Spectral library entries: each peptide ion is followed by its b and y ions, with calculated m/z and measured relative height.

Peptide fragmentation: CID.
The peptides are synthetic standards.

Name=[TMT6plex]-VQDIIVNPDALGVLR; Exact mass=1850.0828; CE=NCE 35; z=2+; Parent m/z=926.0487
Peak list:
572.324 (999) = b3
628.414 (759) = y6
1279.773 (619) = y12
1011.604 (440) = b7
798.492 (430) = b5
685.408 (370) = b4
1223.683 (360) = b9
1053.605 (330) = y10
1166.689 (330) = y11
897.561 (260) = b6
954.537 (260) = y9
840.494 (240) = y8
1522.859 (150) = y14
1394.800 (120) = y13
457.297 (100) = b2
329.239 (80) = b1
1407.804 (40) = b11
1676.978 (40) = b14
444.293 (30) = y4
743.441 (30) = y7
1294.720 (30) = b10
1563.894 (30) = b13
1108.656 (20) = b8
1464.826 (20) = b12
$$$$

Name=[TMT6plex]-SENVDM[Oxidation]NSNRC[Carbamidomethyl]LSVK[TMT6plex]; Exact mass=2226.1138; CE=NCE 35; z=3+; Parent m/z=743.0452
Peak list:
774.383 (999) = b5
727.376 (500) = y10^2
1035.461 (250) = b7
376.276 (125) = y1
562.376 (125) = y3
835.491 (125) = y5
$$$$

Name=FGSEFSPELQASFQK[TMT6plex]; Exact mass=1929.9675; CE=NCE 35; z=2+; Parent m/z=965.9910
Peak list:
651.403 (999) = y3
376.276 (599) = y1
1280.579 (440) = b12
738.435 (420) = y4
863.946 (300) = y13^2
1050.615 (290) = y7
504.334 (250) = y2
937.530 (250) = y6
1555.706 (250) = b14
809.472 (230) = y5
1193.547 (210) = b11
1427.648 (190) = b13
820.430 (140) = y12^2
755.909 (130) = y11^2
892.457 (130) = y14^2
881.368 (110) = b8
590.332 (70) = y8^2
525.811 (60) = y7^2
682.375 (60) = y10^2
655.272 (50) = b6
568.240 (40) = b5
994.452 (40) = b9
421.172 (30) = b4
752.325 (20) = b7
1122.510 (20) = b10
1276.710 (10) = y9
1639.853 (10) = y12
$$$$

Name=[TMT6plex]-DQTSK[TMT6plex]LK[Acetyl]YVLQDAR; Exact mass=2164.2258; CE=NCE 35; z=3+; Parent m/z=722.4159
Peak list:
960.546 (999) = b12^2
782.461 (190) = b9^2
246.156 (160) = y2
839.003 (120) = b10^2
701.394 (100) = y6
651.395 (90) = b7^2
732.927 (90) = b8^2
911.025 (70) = y13^2
602.326 (60) = y5
903.032 (60) = b11^2
345.197 (30) = b1
509.800 (30) = b5^2
864.457 (30) = y7
996.064 (30) = b13^2
566.342 (20) = b6^2
1034.563 (20) = y8
473.256 (10) = b2
489.242 (10) = y4
$$$$

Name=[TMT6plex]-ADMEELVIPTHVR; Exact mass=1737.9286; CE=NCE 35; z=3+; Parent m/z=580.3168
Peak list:
609.347 (999) = y5
722.431 (280) = y6
805.360 (280) = b5
918.444 (270) = b6
1017.512 (190) = b7
305.177 (140) = y5^2
361.719 (120) = y6^2
821.499 (110) = y7
512.294 (70) = y4
411.246 (50) = y3
782.916 (50) = b12^2
1130.596 (50) = b8
467.795 (30) = y8^2
547.275 (30) = b3
676.317 (30) = b4
274.187 (20) = y2
532.317 (20) = y9^2
719.872 (20) = y12^2
175.119 (10) = y1
733.382 (10) = b11^2
$$$$